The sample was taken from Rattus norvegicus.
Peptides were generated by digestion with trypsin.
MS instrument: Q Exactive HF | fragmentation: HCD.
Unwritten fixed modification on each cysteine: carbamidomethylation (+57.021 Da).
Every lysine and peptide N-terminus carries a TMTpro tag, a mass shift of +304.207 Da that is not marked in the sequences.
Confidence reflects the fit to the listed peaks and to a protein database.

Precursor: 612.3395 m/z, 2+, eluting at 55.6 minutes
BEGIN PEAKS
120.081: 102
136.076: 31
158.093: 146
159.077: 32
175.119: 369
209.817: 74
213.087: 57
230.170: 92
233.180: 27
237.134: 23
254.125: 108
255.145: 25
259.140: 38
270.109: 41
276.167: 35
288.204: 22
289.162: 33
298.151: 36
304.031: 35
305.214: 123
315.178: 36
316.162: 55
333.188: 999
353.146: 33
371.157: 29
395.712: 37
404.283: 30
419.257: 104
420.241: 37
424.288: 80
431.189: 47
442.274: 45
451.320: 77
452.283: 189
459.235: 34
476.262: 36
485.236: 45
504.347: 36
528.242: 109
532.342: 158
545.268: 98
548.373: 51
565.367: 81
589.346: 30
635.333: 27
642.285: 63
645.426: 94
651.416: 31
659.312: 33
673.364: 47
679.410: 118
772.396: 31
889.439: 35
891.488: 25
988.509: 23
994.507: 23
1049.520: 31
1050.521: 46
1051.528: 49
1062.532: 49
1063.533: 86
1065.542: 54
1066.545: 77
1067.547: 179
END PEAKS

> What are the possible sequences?
FLNPDGTR
Estimated confidence: firm

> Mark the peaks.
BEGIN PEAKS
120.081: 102 Imm-F
136.076: 31 ?
158.093: 146 y1-17
159.077: 32 int. GT
175.119: 369 y1
209.817: 74 ?
213.087: 57 int. PD
230.170: 92 ?
233.180: 27 ?
237.134: 23 ?
254.125: 108 ?
255.145: 25 ?
259.140: 38 y2-17
270.109: 41 int. PDG
276.167: 35 y2
288.204: 22 ?
289.162: 33 ?
298.151: 36 ?
304.031: 35 ?
305.214: 123 cleaved tag
315.178: 36 y3-18
316.162: 55 y3-17
333.188: 999 y3
353.146: 33 ?
371.157: 29 int. PDGT
395.712: 37 ?
404.283: 30 ?
419.257: 104 ?
420.241: 37 ?
424.288: 80 a1
431.189: 47 y4-17
442.274: 45 ?
451.320: 77 ?
452.283: 189 b1
459.235: 34 ?
476.262: 36 ?
485.236: 45 ?
504.347: 36 ?
528.242: 109 y5-17
532.342: 158 ?
545.268: 98 y5
548.373: 51 ?
565.367: 81 b2
589.346: 30 ?
635.333: 27 ?
642.285: 63 y6-17
645.426: 94 ?
651.416: 31 a3
659.312: 33 y6
673.364: 47 ?
679.410: 118 b3
772.396: 31 y7
889.439: 35 ?
891.488: 25 b5
988.509: 23 ?
994.507: 23 ?
1049.520: 31 ?
1050.521: 46 ?
1051.528: 49 ?
1062.532: 49 ?
1063.533: 86 ?
1065.542: 54 ?
1066.545: 77 ?
1067.547: 179 ?
END PEAKS

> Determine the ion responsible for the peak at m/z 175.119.
For m/z 175.119, the assignment is y1: the last residue (R), charge 1+.

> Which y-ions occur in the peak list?
y1, y2, y3, y5, y6 and y7.

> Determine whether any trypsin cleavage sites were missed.
There are none.

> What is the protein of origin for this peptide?
Cytochrome P450 family 8 subfamily B member 1 (Cyp8b1, G3V8J2), residues 406 to 413 (other genes whose proteins hold it: 1).